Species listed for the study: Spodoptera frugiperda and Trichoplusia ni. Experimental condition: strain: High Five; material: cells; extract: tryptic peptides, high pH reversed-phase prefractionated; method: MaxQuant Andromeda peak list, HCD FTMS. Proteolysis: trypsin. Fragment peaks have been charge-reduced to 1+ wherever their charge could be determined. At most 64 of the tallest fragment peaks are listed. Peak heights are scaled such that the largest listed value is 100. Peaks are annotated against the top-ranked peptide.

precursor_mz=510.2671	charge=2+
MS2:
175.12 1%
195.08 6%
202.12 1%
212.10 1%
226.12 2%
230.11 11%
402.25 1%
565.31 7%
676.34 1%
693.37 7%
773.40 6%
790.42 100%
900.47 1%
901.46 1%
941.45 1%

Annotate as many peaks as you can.
175.12 y1+
402.25 y3+
565.31 y4+
693.37 y5+
790.42 y6+
230.11 b2+
676.34 y5-NH3+
773.40 y6-NH3+
901.46 y7-NH3+
212.10 b2-H2O+
202.12 a2+
226.12 internal-QP

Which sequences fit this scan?
TQPQYNLR 99%

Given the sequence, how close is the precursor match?
Against the calculated m/z of 510.2671, the error is +0.1 ppm.